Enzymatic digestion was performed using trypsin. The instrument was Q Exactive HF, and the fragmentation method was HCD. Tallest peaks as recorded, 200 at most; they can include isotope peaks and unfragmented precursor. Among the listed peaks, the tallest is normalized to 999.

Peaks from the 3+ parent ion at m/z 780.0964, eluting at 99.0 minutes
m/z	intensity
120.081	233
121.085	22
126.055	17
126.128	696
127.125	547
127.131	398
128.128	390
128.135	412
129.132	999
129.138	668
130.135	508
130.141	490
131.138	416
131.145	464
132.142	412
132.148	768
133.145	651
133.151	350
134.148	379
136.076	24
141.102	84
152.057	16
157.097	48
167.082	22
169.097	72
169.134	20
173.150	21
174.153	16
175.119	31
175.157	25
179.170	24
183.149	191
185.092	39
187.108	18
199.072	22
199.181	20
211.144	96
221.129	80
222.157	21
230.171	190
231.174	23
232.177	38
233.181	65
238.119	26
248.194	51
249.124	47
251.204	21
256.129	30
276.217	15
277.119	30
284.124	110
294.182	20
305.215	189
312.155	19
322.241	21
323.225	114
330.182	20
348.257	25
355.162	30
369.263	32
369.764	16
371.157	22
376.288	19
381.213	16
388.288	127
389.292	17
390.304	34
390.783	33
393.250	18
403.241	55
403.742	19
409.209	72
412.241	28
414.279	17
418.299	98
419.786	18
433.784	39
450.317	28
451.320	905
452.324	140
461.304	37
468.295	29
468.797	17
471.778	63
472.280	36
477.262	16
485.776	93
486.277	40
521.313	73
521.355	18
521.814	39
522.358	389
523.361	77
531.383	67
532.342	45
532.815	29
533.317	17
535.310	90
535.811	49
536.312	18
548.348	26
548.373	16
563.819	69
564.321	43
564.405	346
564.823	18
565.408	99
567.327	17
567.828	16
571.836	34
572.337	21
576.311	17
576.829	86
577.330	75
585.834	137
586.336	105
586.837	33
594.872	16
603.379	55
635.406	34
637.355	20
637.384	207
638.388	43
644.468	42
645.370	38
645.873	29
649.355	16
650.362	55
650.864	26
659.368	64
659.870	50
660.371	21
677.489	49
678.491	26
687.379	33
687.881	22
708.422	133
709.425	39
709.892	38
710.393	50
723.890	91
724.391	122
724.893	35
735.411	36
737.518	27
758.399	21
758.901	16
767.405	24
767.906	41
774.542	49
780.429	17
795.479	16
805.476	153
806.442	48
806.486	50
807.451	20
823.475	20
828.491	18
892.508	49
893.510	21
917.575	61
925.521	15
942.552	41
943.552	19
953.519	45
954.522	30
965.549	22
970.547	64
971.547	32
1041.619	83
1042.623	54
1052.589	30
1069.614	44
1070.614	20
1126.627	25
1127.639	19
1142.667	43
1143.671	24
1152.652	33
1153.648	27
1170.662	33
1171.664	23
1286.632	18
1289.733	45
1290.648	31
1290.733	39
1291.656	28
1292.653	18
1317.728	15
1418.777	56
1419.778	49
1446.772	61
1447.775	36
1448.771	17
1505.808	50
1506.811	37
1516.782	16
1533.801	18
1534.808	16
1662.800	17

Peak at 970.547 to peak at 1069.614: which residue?
The match is valine (V): gap 99.067, residue mass 99.068.

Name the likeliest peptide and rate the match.
[+304.2071]-SRGFAFVTFESPADAK[+304.2071] [99%]

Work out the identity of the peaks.
* 451.320 = y1
* 522.358 = y2
* 637.384 = y3
* 708.422 = y4
* 805.476 = y5
* 403.241 = y5^2
* 892.508 = y6
* 758.399 = y11^2
* 548.348 = b2
* 823.475 = b5
* 412.241 = b5^2
* 970.547 = b6
* 485.776 = b6^2
* 1069.614 = b7
* 535.310 = b7^2
* 1170.662 = b8
* 585.834 = b8^2
* 1317.728 = b9
* 659.368 = b9^2
* 1446.772 = b10
* 723.890 = b10^2
* 1533.801 = b11
* 767.405 = b11^2
* 294.182 = b3-H2O^2
* 735.411 = b4-NH3
* 806.442 = b5-NH3
* 953.519 = b6-NH3
* 477.262 = b6-NH3^2
* 1052.589 = b7-NH3
* 1152.652 = b8-H2O
* 576.829 = b8-H2O^2
* 650.362 = b9-H2O^2
* 1516.782 = b11-NH3
* 795.479 = a5
* 942.552 = a6
* 1041.619 = a7
* 1142.667 = a8
* 1289.733 = a9
* 1418.777 = a10
* 1505.808 = a11
* 141.102 = int. PA-CO
* 157.097 = int. SP-CO
* 167.082 = int. SP-H2O
* 169.097 = int. PA
* 185.092 = int. SP
* 221.129 = int. TF-CO
* 238.119 = int. SPA-H2O
* 249.124 = int. TF
* 256.129 = int. SPA
* 277.119 = int. FE
* 284.124 = int. PAD
* 355.162 = int. PADA
* 371.157 = int. SPAD
* 120.081 = F immonium
* 305.215 = intact tag
* 126.128 = tag reporter
* 127.125 = tag reporter
* 127.131 = tag reporter
* 128.128 = tag reporter
* 128.135 = tag reporter
* 129.132 = tag reporter
* 129.138 = tag reporter
* 130.135 = tag reporter
* 130.141 = tag reporter
* 131.138 = tag reporter
* 131.145 = tag reporter
* 132.142 = tag reporter
* 132.148 = tag reporter
* 133.145 = tag reporter
* 133.151 = tag reporter
* 134.148 = tag reporter
* 121.085 = F immonium M+1
* 403.742 = y5^2 M+1
* 452.324 = y1 M+1
* 486.277 = b6^2 M+1
* 523.361 = y2 M+1
* 535.811 = b7^2 M+1
* 536.312 = b7^2 M+2
* 577.330 = b8-H2O^2 M+1
* 586.336 = b8^2 M+1
* 586.837 = b8^2 M+2
* 638.388 = y3 M+1
* 650.864 = b9-H2O^2 M+1
* 659.870 = b9^2 M+1
* 660.371 = b9^2 M+2
* 709.425 = y4 M+1
* 724.391 = b10^2 M+1
* 724.893 = b10^2 M+2
* 758.901 = y11^2 M+1
* 767.906 = b11^2 M+1
* 806.486 = y5 M+1
* 807.451 = b5-NH3 M+1
* 893.510 = y6 M+1
* 943.552 = a6 M+1
* 954.522 = b6-NH3 M+1
* 971.547 = b6 M+1
* 1042.623 = a7 M+1
* 1070.614 = b7 M+1
* 1143.671 = a8 M+1
* 1153.648 = b8-H2O M+1
* 1171.664 = b8 M+1
* 1290.733 = a9 M+1
* 1419.778 = a10 M+1
* 1447.775 = b10 M+1
* 1448.771 = b10 M+2
* 1506.811 = a11 M+1
* 1534.808 = b11 M+1

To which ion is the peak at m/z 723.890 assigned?
The ion at m/z 723.890 is b10^2, corresponding to the first 10 residues (SRGFAFVTFE), charge 2+.